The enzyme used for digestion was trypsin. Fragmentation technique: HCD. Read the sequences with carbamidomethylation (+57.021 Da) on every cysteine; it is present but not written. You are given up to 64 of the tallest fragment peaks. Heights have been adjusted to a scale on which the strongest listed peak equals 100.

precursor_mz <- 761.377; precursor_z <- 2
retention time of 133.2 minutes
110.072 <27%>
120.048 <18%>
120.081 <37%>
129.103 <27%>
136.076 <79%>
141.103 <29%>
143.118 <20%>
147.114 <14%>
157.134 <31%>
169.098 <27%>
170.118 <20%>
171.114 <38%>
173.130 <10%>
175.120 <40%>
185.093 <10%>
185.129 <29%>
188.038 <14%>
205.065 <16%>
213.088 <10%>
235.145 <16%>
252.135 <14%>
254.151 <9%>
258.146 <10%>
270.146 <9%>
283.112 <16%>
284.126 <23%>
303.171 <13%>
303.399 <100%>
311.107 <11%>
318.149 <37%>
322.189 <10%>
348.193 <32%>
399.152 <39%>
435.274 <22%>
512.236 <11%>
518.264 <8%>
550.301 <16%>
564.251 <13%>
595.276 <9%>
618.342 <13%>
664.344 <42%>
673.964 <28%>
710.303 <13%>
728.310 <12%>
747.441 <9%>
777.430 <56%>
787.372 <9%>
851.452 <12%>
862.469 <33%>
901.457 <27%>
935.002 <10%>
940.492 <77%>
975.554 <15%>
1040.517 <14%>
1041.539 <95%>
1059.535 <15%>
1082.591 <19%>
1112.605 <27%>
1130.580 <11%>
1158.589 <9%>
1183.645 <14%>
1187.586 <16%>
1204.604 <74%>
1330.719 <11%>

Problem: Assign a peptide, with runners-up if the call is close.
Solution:
* LGM[Oxidation]YTYLNDLFR, probability 0.99

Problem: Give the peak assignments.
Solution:
* 120.081 = imm F
* 136.076 = imm Y
* 143.118 = a2
* 171.114 = b2
* 175.120 = y1
* 205.065 = internal GM[Oxidation]
* 254.151 = b3-CH4SO
* 283.112 = internal M[Oxidation]Y-CO
* 311.107 = internal M[Oxidation]Y
* 318.149 = b3
* 322.189 = y2
* 435.274 = y3
* 518.264 = b5-CH4SO
* 550.301 = y4
* 564.251 = b5-H2O
* 664.344 = y5
* 777.430 = y6
* 940.492 = y7
* 1041.539 = y8
* 1187.586 = y9-NH3
* 1204.604 = y9

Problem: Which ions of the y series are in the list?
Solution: y1, y2, y3, y4, y5, y6, y7, y8 and y9.